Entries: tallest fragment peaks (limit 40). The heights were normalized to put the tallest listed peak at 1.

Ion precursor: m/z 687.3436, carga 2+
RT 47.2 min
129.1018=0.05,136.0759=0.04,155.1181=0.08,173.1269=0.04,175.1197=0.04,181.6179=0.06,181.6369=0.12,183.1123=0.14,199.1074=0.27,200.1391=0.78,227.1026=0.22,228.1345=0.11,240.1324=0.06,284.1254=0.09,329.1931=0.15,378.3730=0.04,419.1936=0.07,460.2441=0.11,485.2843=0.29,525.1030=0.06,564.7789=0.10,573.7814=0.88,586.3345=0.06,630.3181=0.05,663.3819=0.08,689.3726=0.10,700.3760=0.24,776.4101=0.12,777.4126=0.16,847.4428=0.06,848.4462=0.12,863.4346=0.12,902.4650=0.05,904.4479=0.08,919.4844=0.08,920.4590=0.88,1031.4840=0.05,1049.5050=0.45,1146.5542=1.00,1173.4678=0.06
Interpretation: NLPEGYNTGVGPR
Posterior probability: 0.99
Molecular formula: C59H92N18O20 | Theoretical neutral mass: 1372.6735 Da | Precursor mass error: -0.6 ppm | Explained intensity: 77% | Protein match: ABC transporter B family member 29, chloroplastic (ABCB29, Q9LZB8) | Protein positions: 520-532 | Measured neutral mass: 1372.673 Da | Stretches of unproven order: G9-V10, G11-P12
Interpreted peaks: 175.1197 -> y1, 329.1931 -> y3, 485.2843 -> y5, 586.3345 -> y6, 700.3760 -> y7, 863.4346 -> y8, 920.4590 -> y9, 1049.5050 -> y10, 1146.5542 -> y11, 573.7814 -> y11++, 630.3181 -> y12++, 228.1345 -> b2, 1031.4840 -> y10-H2O, 564.7789 -> y11-H2O++, 200.1391 -> a2, 199.1074 -> internal PE-CO, 227.1026 -> internal PE, 284.1254 -> internal PEG, 136.0759 -> immonium Y

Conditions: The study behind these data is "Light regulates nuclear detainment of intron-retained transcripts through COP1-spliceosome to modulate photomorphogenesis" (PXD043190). Organism(s): Arabidopsis thaliana. Conditions of this sample: genotype: DCS2 overexpression (YFP tag); treatment: immunoprecipitation bait DCS2 (YFP tag). Enzyme: trypsin. The measurements used Orbitrap Fusion as the mass spectrometer and HCD for fragmentation.